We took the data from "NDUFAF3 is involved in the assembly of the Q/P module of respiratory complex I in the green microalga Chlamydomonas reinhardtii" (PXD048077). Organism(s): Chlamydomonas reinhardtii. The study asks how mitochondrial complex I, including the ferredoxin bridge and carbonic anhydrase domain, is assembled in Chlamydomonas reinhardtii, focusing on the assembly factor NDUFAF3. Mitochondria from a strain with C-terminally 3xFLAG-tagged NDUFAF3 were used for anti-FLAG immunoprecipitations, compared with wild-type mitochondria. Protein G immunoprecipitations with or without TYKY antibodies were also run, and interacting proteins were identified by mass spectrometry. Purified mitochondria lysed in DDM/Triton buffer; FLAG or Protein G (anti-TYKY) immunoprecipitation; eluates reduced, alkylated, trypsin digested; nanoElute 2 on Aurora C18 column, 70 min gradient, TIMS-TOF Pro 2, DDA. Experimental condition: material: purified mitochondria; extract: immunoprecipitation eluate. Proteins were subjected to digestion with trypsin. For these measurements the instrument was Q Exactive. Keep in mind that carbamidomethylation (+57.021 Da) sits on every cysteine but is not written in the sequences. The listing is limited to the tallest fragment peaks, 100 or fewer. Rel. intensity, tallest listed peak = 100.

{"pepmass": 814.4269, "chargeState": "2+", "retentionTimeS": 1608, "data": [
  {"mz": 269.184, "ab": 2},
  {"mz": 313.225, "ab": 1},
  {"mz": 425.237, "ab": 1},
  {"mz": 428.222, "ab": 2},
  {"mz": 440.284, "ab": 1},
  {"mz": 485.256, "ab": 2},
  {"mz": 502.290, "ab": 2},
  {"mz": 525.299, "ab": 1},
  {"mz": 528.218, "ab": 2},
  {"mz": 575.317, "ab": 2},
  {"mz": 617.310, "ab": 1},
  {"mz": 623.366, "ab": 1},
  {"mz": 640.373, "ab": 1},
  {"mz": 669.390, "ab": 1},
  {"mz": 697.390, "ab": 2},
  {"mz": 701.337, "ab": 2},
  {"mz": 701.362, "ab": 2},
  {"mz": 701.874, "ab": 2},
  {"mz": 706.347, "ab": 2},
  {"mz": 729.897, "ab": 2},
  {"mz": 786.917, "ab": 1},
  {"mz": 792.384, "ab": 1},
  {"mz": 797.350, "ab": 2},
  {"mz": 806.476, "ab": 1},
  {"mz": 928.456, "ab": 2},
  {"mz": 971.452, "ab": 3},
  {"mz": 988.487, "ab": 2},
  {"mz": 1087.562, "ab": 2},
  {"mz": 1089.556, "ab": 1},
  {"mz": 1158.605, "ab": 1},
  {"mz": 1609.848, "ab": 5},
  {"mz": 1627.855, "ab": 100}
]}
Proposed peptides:
  GLGLEAVGVNTDNRGR (highly likely)
Modifications: none
Molecular formula: C66H114N24O24
Precursor mass error: -2.8 ppm
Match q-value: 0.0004
Source protein: Dihydrolipoyl dehydrogenase (CHLRE_18g749847v5, A8J1T4)
Location: 314-329
Ions assigned:
502.290  y4
617.310  y5
988.487  y9
1087.562  y10
1158.605  y11
640.373  b7
697.390  b8
485.256  y4-NH3
701.337  y6-NH3
971.452  y9-NH3
669.390  a8
1627.855  p